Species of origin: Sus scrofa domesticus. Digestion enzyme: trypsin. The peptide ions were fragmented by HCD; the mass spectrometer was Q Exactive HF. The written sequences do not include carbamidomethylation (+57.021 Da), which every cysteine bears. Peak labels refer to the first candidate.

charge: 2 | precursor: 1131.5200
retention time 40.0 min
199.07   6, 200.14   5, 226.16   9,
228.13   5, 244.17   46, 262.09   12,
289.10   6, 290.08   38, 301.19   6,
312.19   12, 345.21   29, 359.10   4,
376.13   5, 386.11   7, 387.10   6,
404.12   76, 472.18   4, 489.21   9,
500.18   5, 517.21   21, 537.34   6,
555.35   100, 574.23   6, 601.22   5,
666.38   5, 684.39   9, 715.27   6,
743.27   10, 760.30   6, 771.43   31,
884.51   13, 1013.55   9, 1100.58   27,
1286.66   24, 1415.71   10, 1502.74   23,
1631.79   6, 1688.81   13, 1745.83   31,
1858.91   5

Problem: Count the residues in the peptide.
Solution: 20 residues.

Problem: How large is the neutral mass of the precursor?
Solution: The calculation (m/z − 1.00728) × 2 returns 2261.025 Da.

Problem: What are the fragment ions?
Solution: 244.17 y2+ | 345.21 y3+ | 555.35 y5+ | 684.39 y6+ | 771.43 y7+ | 884.51 y8+ | 1013.55 y9+ | 1100.58 y10+ | 1286.66 y11+ | 1415.71 y12+ | 1502.74 y13+ | 1631.79 y14+ | 1688.81 y15+ | 1745.83 y16+ | 1858.91 y17+ | 290.08 b2+ | 404.12 b3+ | 517.21 b4+ | 574.23 b5+ | 760.30 b7+ | 226.16 y2-H2O+ | 537.34 y5-H2O+ | 666.38 y6-H2O+ | 386.11 b3-H2O+ | 387.10 b3-NH3+ | 500.18 b4-NH3+ | 743.27 b7-NH3+ | 262.09 a2+ | 376.13 a3+ | 489.21 a4+ | 200.14 internal NL-CO | 228.13 internal NL | 312.19 internal PIT

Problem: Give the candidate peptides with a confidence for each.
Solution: CENLGGESEWSEISEPITPK - confident, 99%

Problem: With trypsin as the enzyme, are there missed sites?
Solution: None.

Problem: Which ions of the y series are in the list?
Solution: y2, y3, y5, y6, y7, y8, y9, y10, y11, y12, y13, y14, y15, y16 and y17.

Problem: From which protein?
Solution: Titin (A0A480SN35), residues 25676 to 25695 (shared; other genes: 18).